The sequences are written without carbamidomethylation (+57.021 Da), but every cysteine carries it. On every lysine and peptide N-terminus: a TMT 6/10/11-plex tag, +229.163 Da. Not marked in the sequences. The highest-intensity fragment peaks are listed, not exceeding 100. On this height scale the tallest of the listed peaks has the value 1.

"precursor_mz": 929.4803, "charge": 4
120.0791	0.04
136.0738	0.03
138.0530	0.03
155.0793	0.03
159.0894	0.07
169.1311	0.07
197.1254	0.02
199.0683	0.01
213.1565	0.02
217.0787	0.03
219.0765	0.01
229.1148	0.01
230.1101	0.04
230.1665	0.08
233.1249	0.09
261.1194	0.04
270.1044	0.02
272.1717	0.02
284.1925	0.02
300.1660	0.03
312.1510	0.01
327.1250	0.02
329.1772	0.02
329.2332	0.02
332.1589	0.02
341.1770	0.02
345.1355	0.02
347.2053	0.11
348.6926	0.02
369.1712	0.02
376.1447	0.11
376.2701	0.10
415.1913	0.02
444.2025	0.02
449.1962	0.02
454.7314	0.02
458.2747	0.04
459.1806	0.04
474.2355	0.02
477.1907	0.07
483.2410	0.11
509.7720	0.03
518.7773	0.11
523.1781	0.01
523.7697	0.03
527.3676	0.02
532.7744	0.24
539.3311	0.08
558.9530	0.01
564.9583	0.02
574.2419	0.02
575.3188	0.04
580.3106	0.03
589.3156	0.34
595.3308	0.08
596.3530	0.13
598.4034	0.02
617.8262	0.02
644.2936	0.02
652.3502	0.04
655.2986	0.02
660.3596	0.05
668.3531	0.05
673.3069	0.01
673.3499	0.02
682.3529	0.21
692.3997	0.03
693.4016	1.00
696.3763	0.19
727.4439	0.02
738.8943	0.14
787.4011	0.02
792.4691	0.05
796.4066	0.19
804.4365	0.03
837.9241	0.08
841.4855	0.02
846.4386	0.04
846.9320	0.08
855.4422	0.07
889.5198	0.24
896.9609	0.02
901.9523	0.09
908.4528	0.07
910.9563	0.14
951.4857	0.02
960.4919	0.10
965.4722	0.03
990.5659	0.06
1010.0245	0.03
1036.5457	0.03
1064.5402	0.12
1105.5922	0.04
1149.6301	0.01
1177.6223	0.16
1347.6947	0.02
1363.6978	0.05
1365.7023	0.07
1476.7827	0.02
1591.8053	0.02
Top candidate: VEHTPDGVLWLDTQVVLAM(ox)PYDTPVPGYK (99%)
PTMs: oxidation on M19
Formula: C166[13C]8H266N36[15N]2O49S
Calculated mass: 3713.9421 Da
Bond coverage: 24 of 28
Source protein: Glycogen phosphorylase, brain form (Pygb, Q8CI94)
Location: 207-235
Protein's organism: Mus musculus
Neutral mass: 3713.892 Da
Stretches of unproven order: P5-D6, L17-M19, P20-Y21
Peak annotations: y4 (693.4016), b9++ (589.3156), b8++ (532.7744), y6 (889.5198), b10++ (682.3529), b4 (696.3763), b12++ (796.4066), b9 (1177.6223), b14++ (910.9563), b11++ (738.8943), y3 (596.3530), b8 (1064.5402), y4++ (347.2053), PYD internal (376.1447), b7++ (483.2410), b15++ (960.4919), y1 (376.2701), PY-CO internal (233.1249), b14-H2O++ (901.9523), b3 (595.3308), b13-H2O++ (837.9241), cleaved tag (230.1665), y2 (539.3311), b13++ (846.9320), PV-CO internal (169.1311), b6 (908.4528), y10 (1365.7023), imm(W) (159.0894), PYDT internal (477.1907), y7 (990.5659), y5 (792.4691), b10 (1363.6978), PY internal (261.1194), y8 (1105.5922), TQ internal (230.1101), b2 (458.2747), b9-H2O++ (580.3106), a8 (1036.5457), LW internal (300.1660), imm(Y) (136.0738), b8-H2O++ (523.7697), PG internal (155.0793), b16++ (1010.0245), b7 (965.4722), DT internal (217.0787), PDG internal (270.1044), b7-H2O++ (474.2355), b11 (1476.7827), b1 (329.2332), PV internal (197.1254), b4++ (348.6926), VLA internal (284.1925), LW-CO internal (272.1717), DTQ-H2O internal (327.1250), DTQ internal (345.1355), b12-H2O++ (787.4011), DTQV internal (444.2025), WLD internal (415.1913), VL internal (213.1565), TQV internal (329.1772), b6++ (454.7314), b12 (1591.8053), PYDTP internal (574.2419), b10-H2O++ (673.3499), y10-H2O (1347.6947), LAM(ox) internal (332.1589), PDGV internal (369.1712), b15-H2O++ (951.4857), PYDTPV internal (673.3069), a9 (1149.6301), AM(ox) internal (219.0765), DT-H2O internal (199.0683), M(ox)PYD internal (523.1781), LD internal (229.1148)

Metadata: Species: Mus musculus. Conditions of this sample: run type: fraction series; material: striatum; mixed conditions: vehicle + L-dopa and sitagliptin + L-dopa; fraction: fraction 09. The sample was digested using trypsin. Acquired on Orbitrap Exploris 240 with HCD.